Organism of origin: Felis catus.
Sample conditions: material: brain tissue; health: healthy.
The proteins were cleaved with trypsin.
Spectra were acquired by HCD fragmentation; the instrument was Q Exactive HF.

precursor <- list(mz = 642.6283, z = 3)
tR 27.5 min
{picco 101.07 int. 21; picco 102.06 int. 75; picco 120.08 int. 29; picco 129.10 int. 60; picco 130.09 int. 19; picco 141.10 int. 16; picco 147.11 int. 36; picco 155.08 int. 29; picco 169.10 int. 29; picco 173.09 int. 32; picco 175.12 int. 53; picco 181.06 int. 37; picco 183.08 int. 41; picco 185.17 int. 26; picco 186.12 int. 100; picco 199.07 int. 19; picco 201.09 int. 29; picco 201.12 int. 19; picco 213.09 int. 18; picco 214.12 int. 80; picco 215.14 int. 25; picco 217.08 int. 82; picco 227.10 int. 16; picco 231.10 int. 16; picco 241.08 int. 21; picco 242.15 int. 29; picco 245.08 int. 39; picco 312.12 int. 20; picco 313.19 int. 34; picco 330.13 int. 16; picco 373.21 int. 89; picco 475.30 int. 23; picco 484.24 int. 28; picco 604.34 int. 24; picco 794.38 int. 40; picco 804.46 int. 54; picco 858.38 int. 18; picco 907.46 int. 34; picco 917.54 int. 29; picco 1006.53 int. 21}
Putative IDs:
- DEEEEM(+15.99)TEISLEATKR (90%)
Formula: C77H128N20O35S
Mass error: +3.1 ppm
Intensity explained: 27%
Bonds covered: 6 of 15
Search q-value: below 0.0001
Neutral mass: 1924.863 Da
Matched peaks: 217.08 is a2; 102.06 is E immonium; 804.46 is y7; 175.12 is y1; 245.08 is b2; 917.54 is y8; 604.34 is y5; 475.30 is y4